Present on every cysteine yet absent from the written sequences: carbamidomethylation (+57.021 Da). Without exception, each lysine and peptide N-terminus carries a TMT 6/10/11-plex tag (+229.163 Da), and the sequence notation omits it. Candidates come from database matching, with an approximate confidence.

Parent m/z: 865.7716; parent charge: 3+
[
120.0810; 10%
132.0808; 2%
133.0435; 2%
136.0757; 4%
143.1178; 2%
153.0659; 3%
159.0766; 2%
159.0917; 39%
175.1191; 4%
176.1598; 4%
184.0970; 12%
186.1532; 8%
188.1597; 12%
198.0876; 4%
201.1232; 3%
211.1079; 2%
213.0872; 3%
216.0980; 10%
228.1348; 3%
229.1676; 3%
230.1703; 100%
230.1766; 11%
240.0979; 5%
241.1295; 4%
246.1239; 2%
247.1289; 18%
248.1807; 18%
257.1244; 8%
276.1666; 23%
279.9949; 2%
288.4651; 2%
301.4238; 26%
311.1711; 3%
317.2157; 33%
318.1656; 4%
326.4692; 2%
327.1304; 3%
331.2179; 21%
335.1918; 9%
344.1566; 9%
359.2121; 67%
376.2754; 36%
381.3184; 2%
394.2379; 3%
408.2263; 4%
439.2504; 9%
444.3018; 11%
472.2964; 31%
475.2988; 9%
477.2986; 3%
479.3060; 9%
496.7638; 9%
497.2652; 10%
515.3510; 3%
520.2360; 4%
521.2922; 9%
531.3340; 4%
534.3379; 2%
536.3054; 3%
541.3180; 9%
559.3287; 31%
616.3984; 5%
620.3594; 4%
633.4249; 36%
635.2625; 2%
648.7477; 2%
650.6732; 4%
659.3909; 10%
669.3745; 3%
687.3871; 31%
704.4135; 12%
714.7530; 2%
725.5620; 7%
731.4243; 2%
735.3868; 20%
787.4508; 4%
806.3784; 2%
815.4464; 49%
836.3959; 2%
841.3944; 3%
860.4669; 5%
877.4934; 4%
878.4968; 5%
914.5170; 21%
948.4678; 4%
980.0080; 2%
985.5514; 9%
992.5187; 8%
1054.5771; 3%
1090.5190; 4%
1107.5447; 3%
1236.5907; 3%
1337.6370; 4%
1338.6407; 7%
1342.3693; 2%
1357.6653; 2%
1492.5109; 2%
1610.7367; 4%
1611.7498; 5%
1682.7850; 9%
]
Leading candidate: EISQQVASWTEDDEDTRK, 0.99
Elemental formula: C104[13C]8H177N27[15N]2O41 | Calculated mass: 2594.2866 Da | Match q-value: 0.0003 | From protein: Peroxisomal N(1)-acetyl-spermine/spermidine oxidase (Paox, Q8C0L6) | Residues: 154-171 | Protein's organism: Mus musculus | Neutral mass: 2594.293 Da | Residues the ladder does not order: S8-W9, E14-D15, T16-R17
Ions assigned: 159.0766 (int. AS), 159.0917 (immonium W), 198.0876 (int. SQ-H2O), 201.1232 (int. IS), 216.0980 (int. SQ), 228.1348 (int. QV), 230.1703 (whole tag), 257.1244 (int. QQ), 317.2157 (y3^2), 331.2179 (a1), 344.1566 (int. SQQ), 359.2121 (b1), 376.2754 (y1), 439.2504 (y5^2), 444.3018 (a2), 472.2964 (b2), 496.7638 (y6^2), 497.2652 (y6^2 13C), 515.3510 (y2-NH3), 531.3340 (a3), 541.3180 (b3-H2O), 559.3287 (b3), 616.3984 (y3-NH3), 633.4249 (y3), 659.3909 (a4), 669.3745 (b4-H2O), 687.3871 (b4), 731.4243 (y4-NH3), 787.4508 (a5), 815.4464 (b5), 841.3944 (y12^2), 860.4669 (y5-NH3), 877.4934 (y5), 878.4968 (y5 13C), 914.5170 (b6), 985.5514 (b7), 992.5187 (y6), 1054.5771 (b8-H2O), 1090.5190 (y7-NH3), 1107.5447 (y7), 1236.5907 (y8), 1337.6370 (y9), 1610.7367 (y11), 1611.7498 (y11 13C)

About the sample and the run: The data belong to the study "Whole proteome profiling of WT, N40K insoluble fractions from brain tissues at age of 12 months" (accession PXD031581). organism=Mus musculus. Recorded for this sample: run type: fraction series; material: hippocampus; time: 12 months of age; extract: RIPA-insoluble fraction (8 M urea, 2% SDS); tmt mix: wild type and N40K transgenic; fraction: 29. Enzyme: trypsin. Measured on Q Exactive HF (HCD).